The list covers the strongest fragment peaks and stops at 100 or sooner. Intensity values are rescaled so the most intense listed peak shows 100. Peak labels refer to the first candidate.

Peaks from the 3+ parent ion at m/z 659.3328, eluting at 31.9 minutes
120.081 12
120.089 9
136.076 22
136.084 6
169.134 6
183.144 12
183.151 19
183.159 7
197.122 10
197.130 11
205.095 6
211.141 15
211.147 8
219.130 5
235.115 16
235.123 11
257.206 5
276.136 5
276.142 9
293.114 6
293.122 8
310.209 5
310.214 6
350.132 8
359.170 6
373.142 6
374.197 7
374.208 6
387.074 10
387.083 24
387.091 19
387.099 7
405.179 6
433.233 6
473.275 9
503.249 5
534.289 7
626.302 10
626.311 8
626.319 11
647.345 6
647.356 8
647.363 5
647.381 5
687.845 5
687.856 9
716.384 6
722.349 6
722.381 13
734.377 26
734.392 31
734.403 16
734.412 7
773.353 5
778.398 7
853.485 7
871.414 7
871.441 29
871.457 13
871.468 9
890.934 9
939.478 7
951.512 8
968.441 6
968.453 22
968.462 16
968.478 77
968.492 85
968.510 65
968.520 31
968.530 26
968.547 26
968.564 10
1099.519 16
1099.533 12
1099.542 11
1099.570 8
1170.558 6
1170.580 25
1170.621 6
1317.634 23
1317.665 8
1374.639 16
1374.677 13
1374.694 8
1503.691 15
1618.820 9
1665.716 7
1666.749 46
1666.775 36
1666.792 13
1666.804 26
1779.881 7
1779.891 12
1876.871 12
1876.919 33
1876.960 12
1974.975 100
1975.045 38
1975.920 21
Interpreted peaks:
968.492,y8
1666.775,y14
1876.919,y16
734.392,y6
871.441,y7
1170.580,y10
1317.634,y11
136.076,immonium Y
1503.691,y13
1374.677,y12
722.381,int. PHSIMR
120.081,immonium F
197.130,b2
1099.542,y9
473.275,b4
647.356,y5
626.311,y16³⁺
1779.881,y15
310.214,b3
169.134,a2
716.384,y6-H2O
405.179,int. EGFA
374.208,int. PIY
687.845,y12²⁺
276.136,int. GFA
503.249,int. PIYE
ID: VPIYEGFAMPHSIMRID 99%
Modified residues: none; Molecular formula: C90H138N22O24S2; Monoisotopic mass: 1974.9696 Da; Intensity explained: 29%; Bond coverage: 12 of 16; From protein: Alpha-centractin (ACTR1A, P61163); Position in protein: 168-184; Taxon: Homo sapiens; Observed mass: 1974.977 Da

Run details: Origin (species): Homo sapiens. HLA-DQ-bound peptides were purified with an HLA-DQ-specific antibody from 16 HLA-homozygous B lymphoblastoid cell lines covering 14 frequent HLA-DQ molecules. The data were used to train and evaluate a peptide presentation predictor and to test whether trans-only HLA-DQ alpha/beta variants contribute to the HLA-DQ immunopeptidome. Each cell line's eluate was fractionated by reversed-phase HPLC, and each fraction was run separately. HLA-DQ affinity purification with SPVL3 antibody from cell pellets, acid elution, offline C18 RP-HPLC fractionation at pH 2 (2-min fractions), with iRT peptides added; nanoLC C18 gradient, TripleTOF 5600, positive mode IDA with CID. The sample: run type: fraction series; strain: IHW09090; material: HLA-homozygous B lymphoblastoid cells; medium: RPMI with 15% fetal bovine serum and sodium pyruvate; extract: HLA-DQ-bound peptides (SPVL3 antibody affinity eluate); fraction: RP-HPLC fraction 24. Protease: none. Data acquired on TripleTOF 5600.